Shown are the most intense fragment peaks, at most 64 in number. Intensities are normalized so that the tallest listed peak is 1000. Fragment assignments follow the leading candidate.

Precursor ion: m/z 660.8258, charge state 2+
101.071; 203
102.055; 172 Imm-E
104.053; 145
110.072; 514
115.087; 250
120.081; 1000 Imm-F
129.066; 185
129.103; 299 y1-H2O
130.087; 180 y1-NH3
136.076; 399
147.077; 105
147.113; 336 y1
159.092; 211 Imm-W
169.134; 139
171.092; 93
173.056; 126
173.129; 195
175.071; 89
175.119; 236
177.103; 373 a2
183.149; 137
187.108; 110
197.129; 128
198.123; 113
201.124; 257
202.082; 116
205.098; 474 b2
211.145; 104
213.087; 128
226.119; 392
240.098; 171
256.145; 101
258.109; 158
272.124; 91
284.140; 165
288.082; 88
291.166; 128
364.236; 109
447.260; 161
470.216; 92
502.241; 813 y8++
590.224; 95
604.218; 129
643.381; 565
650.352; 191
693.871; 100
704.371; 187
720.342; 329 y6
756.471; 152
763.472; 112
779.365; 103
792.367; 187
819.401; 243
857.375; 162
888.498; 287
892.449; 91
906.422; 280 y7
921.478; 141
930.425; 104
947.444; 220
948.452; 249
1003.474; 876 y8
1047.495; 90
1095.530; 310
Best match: GFLPWSEELDK
ID confidence: high
Theoretical neutral mass: 1319.6398 Da
From protein: VRK serine/threonine kinase 3 (VRK3, A0A8V0Z9B7)
Location: 364-374
Measured neutral mass: 1319.637 Da
Specificity: one end was not made by the enzyme
Order taken from the database: G1-F2, S6-D10

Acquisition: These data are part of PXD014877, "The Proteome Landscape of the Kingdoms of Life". Sample conditions: organism: Gallus gallus; fraction: high-pH fraction 7. The peptides result from digestion with trypsin. For these measurements the instrument was Q Exactive and fragmentation was done by HCD.